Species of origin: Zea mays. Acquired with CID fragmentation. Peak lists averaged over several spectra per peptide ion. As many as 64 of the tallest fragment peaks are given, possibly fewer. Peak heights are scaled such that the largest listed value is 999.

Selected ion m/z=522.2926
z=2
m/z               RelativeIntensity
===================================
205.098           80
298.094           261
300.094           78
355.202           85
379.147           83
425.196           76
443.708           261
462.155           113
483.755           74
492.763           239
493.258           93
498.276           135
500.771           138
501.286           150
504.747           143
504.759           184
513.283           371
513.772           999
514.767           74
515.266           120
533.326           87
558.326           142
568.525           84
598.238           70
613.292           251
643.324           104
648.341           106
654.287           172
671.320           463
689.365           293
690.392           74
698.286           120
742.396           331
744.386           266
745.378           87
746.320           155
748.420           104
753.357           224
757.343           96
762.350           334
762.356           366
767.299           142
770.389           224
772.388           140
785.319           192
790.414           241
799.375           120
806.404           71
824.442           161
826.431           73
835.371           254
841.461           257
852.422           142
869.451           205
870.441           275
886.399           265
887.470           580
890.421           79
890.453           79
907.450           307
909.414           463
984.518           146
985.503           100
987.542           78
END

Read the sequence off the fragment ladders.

With m/z 522.2926 and charge 2+, the precursor has a neutral mass of 1042.571 Da.

The y ions, taken from the C-terminus, build up from water plus a proton (19.018):
y? 558.326: +539.308 = a gap of unknown composition
y? 689.365: +131.039 = M
y? 790.414: +101.049 = T
y? 887.470: +97.056 = P
Final y -> MH+: 156.11 = R

b ladder, starting at 1.007 for a proton, read from the N-terminus:
b? 355.202: +354.195 = a gap of unknown composition
b? 671.320: +316.118 = a gap of unknown composition
b? 770.389: +99.069 = V
b? 869.451: +99.062 = V
Step from the final b ion to the whole peptide (MH+ - H2O): 156.12 = R

Joining the ladders at b 671.320 and y 558.326: 185.06 = possibly A + N, or G + Q (order not shown)

That gives RPTM{185.06}VVR; these steps do not settle the rest.

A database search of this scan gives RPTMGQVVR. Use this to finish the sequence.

GQ accounts for the 185.06 gap (calc. 185.080).
Its calculated mass is 1042.571 Da, and the precursor gives 1042.571.

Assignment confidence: 99%
Interpreted peaks:
* 513.772 = parent-NH3++
* 887.470 = y8+
* 671.320 = b6+
* 513.283 = parent-H2O++
* 742.396 = a7+
* 689.365 = y6+
* 870.441 = y8-NH3+
* 841.461 = a8+
* 790.414 = y7+
* 753.357 = b7-NH3+
* 770.389 = b7+
* 869.451 = b8+
* 654.287 = b6-NH3+
* 558.326 = y5+
* 852.422 = b8-NH3+
* 772.388 = y7-H2O+
* 643.324 = a6+
* 355.202 = b3+